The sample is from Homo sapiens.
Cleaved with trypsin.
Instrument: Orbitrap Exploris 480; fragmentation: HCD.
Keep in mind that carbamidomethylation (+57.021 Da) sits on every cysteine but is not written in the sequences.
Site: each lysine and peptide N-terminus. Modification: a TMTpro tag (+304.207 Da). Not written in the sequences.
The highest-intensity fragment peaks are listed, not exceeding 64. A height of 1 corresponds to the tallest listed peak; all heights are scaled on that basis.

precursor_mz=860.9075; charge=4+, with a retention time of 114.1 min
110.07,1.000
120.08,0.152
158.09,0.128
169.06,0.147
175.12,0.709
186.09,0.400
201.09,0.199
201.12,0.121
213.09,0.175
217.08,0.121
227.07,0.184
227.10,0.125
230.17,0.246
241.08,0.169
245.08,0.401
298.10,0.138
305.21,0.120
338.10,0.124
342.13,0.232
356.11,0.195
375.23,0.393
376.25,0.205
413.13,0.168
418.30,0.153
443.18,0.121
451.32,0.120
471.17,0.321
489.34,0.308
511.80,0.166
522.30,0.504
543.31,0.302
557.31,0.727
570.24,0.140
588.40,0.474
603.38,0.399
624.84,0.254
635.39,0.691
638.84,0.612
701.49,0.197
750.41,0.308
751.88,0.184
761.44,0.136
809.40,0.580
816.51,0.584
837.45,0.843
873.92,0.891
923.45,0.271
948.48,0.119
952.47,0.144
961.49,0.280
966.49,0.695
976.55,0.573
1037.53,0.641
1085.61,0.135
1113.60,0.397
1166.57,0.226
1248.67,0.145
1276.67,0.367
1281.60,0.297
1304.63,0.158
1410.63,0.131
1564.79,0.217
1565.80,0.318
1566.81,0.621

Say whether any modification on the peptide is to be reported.
None.

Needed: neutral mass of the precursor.
By the relation M = (m/z − 1.00728) × 4, M is 3439.601 Da.

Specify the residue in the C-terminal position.
Arginine, i.e. R.

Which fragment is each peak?
110.07 → Imm-H
873.92 → b12++
837.45 → y7+
557.31 → b7++
175.12 → y1+
966.49 → y8+
635.39 → y5+
1037.53 → y9+
638.84 → b8++
816.51 → b5+
809.40 → b11++
976.55 → b6+
522.30 → y4+
588.40 → b3+
245.08 → int(ED)
186.09 → int(GQ)
1113.60 → b7+
375.23 → y3+
1276.67 → b8+
471.17 → int(PEDE)
750.41 → y6+
489.34 → b2+
1281.60 → y11+
923.45 → b13++
342.13 → int(PED)
1166.57 → y10+
376.25 → b1+
201.09 → int(EA)
701.49 → b4+
751.88 → b10++
227.07 → int(ED-H2O)
120.08 → Imm-F
1248.67 → a8+
570.24 → int(PEDEV)
1085.61 → a7+
1410.63 → y12+
158.09 → y1-NH3+
227.10 → int(PE)
201.12 → int(SI)
217.08 → int(ES)
305.21 → tag ion
948.48 → y8-H2O+

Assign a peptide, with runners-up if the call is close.
ALVLDCHYPEDEVGQEDEAESDIFSIR - confident